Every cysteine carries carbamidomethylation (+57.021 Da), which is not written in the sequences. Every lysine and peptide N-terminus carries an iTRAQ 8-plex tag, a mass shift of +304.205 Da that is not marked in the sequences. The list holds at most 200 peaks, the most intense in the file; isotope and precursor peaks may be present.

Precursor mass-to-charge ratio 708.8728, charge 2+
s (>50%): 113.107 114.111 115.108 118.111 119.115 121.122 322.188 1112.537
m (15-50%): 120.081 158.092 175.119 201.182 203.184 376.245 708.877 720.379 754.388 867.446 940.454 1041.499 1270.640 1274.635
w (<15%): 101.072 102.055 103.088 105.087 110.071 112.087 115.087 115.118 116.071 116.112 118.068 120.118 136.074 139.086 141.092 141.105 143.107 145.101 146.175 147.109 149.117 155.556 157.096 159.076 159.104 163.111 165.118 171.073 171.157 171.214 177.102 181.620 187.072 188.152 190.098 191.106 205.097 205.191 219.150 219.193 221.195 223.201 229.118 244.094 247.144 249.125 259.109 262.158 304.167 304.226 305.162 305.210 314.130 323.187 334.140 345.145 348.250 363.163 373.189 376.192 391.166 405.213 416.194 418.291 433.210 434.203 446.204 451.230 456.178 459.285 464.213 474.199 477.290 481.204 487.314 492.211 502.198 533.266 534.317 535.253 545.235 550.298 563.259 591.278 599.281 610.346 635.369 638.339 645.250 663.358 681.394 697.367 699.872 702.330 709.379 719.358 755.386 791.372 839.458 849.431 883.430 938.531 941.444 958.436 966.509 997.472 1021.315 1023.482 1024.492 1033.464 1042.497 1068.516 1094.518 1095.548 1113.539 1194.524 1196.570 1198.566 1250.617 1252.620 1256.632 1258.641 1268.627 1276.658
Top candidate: ATGEGFVEFR
Reliability: 99%
PTMs: only the fixed ones | Chemical formula: C57[13C]7H97N16[15N]O19 | Precursor mass error: -2.9 ppm | Cleavages seen: 9 of 9 | Residues whose order the peaks leave open: none
Annotation: imm. E 102.055; imm. R-NH3 112.087; tag reporter 113.107; tag reporter 114.111; tag reporter 115.108; tag reporter 115.118; tag reporter 116.112; tag reporter 118.111; tag reporter 119.115; tag reporter 120.118; tag reporter 121.122; y1-NH3+ 158.092; TG internal 159.076; y1+ 175.119; GF-CO internal 177.102; GE internal 187.072; GF internal 205.097; FV-CO internal 219.150; VE internal 229.118; GEG internal 244.094; FV internal 247.144; GFV internal 304.167; y2-NH3+ 305.162; tag ion 305.210; y2+ 322.188; y2+ M+1 323.187; EGF internal 334.140; a1+ 348.250; b1+ 376.245; y7-H2O++ 433.210; y3-NH3+ 434.203; y3+ 451.230; b2-H2O+ 459.285; y4-NH3+ 533.266; b3+ 534.317; y4+ 550.298; a4+ 635.369; b4+ 663.358; y5+ 697.367; precursor-H2O++ 699.872; precursor++ 708.877; precursor++ M+1 709.379; b5+ 720.379; y6+ 754.388; y6+ M+1 755.386; a6+ 839.458; b6-H2O+ 849.431; b6+ 867.446; y7+ 883.430; y8+ 940.454; b7+ 966.509; y9-H2O+ 1023.482; y9-H2O+ M+1 1024.492; y9+ 1041.499; y9+ M+1 1042.497; b8+ 1095.548

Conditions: The sample was obtained from Capra hircus. Experimental condition: strain: Anhui white goat; material: ovary; itraq mix: prepubertal and pubertal ovaries. Protease used: trypsin. Analysis was carried out on Q Exactive HF.